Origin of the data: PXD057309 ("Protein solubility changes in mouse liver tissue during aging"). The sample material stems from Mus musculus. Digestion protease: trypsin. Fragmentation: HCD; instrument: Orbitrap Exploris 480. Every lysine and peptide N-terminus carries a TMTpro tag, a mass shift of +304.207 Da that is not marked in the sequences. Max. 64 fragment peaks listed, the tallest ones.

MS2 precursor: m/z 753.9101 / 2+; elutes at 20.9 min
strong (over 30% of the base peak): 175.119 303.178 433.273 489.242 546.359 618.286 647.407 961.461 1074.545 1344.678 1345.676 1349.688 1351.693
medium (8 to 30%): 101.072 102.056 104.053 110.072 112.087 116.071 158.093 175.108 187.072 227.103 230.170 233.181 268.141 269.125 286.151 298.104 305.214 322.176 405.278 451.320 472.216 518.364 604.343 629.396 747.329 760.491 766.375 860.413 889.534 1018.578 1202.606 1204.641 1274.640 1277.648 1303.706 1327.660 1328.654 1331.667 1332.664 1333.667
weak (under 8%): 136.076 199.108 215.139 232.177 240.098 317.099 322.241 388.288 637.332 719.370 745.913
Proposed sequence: QITIEEGEQR
Confidence: 99%
PTMs: only the fixed ones
Elemental formula: C57[13C]7H108N16[15N]2O23
Calculated monoisotopic mass: 1505.8010 Da
Matched intensity: 52%
Bond coverage: 8 of 9
Protein match: Ras-related protein Rab-6B (Rab6b, P61294)
Location: 135-144
Precursor neutral mass: 1505.806 Da
Residues whose order the peaks leave open: G7-E8
Ion assignments:
y2	303.178
y1	175.119
y4	489.242
b1	433.273
y5	618.286
b3	647.407
y8	961.461
y9	1074.545
b2	546.359
y2-NH3	286.151
intact tag	305.214
y1-NH3	158.093
b4	760.491
b5	889.534
a1	405.278
y7	860.413
R-NH3 immonium	112.087
E immonium	102.056
Q immonium	101.072
y6	747.329
b3-H2O	629.396
EG internal	187.072
b6	1018.578
y4-NH3	472.216
b8	1204.641
a2	518.364
IT internal	215.139